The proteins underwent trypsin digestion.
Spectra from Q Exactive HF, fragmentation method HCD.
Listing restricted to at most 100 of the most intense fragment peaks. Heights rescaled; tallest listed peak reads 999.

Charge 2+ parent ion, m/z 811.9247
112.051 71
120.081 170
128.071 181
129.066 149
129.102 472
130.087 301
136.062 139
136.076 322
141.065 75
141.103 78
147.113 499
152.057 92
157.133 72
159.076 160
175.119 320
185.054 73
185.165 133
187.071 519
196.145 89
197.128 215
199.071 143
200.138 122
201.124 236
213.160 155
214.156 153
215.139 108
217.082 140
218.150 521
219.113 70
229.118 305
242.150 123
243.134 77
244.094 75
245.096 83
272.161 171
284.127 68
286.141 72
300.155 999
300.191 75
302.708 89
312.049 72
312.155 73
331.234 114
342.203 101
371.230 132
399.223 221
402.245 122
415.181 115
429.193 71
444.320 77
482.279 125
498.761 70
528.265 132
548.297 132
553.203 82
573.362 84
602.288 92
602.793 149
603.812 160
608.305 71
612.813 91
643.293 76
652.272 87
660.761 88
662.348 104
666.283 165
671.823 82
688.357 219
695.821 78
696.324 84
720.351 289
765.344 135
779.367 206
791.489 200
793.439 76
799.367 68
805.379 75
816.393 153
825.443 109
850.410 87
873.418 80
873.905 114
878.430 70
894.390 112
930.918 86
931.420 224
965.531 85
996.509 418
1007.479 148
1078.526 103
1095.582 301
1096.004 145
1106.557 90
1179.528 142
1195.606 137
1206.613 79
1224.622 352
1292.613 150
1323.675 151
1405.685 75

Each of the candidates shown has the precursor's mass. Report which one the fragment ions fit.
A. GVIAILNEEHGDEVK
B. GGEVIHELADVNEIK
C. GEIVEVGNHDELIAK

GEIVEVGNHDELIAK, labeled C. Matched b and y ions stand at 1 for A, 2 for B and 20 for C.

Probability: 0.99
Fragment ions:
- 300.155: b(3)
- 218.150: y(2)
- 187.071: b(2)
- 147.113: y(1)
- 129.102: y(1)-H2O
- 996.509: y(9)
- 1224.622: y(11)
- 229.118: internal-VE
- 130.087: y(1)-NH3
- 1095.582: y(10)
- 201.124: y(2)-NH3
- 399.223: b(4)
- 272.161: a(3)
- 159.076: a(2)
- 603.812: y(11)-H2O++
- 213.160: internal-IV
- 1292.613: b(12)
- 1179.528: b(11)
- 185.165: internal-IV-CO
- 528.265: b(5)
- 548.297: y(10)++
- 371.230: a(4)
- 200.138: y(2)-H2O
- 331.234: y(3)
- 825.443: y(7)
- 215.139: internal-EI-CO
- 662.348: y(12)++
- 342.203: internal-EIV
- 612.813: y(11)++
- 573.362: y(5)
- 1206.613: y(11)-H2O
- 444.320: y(4)
- 243.134: internal-EI
- 1405.685: b(13)
- 286.141: internal-EVG
- 498.761: y(9)++